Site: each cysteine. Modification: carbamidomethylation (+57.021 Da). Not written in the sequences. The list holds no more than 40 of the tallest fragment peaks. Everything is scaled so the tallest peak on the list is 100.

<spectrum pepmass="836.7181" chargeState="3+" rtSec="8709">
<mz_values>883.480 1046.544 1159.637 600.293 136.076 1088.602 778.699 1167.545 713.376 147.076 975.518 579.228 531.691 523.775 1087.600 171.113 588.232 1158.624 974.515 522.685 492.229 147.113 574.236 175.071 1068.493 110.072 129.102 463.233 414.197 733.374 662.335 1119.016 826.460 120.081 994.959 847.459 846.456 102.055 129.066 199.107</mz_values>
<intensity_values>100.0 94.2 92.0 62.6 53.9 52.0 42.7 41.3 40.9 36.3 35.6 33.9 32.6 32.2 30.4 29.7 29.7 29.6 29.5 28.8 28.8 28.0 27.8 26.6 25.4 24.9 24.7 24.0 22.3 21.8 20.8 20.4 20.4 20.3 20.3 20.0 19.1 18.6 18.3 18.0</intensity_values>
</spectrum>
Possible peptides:
1. SSPTFCDHCGSLLYGLIHQGMK: confident, 99%
PTMs: only the fixed ones
Elemental formula: C108H166N30O33S3
Precursor error: -2.8 ppm
Matched intensity: 64%
Cleavages seen: 12 of 21
Taxon: Homo sapiens
Measured neutral mass: 2507.132 Da
Cleavage: one end was not made by the enzyme
Stretches of unproven order: C6-L12, Q19-M21
Annotation:
- y1, 147.113
- y4, 463.233
- y5, 600.293
- y6, 713.376
- y7, 826.460
- y8, 883.480
- y9, 1046.544
- y9²⁺, 523.775
- y10, 1159.637
- y17²⁺, 994.959
- y18²⁺, 1068.493
- y19²⁺, 1119.016
- y20²⁺, 1167.545
- y20³⁺, 778.699
- b2, 175.071
- y1-H2O, 129.102
- a2, 147.076
- internal-GL, 171.113
- internal-PT, 199.107
- H immonium, 110.072
- F immonium, 120.081
- Y immonium, 136.076

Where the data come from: Sample organism: Homo sapiens. Sample conditions: material: brain; extract: sarkosyl-insoluble fraction; method: label-free LC-MS/MS, Q Exactive Plus. Cleavage enzyme: trypsin. Fragmentation type: HCD.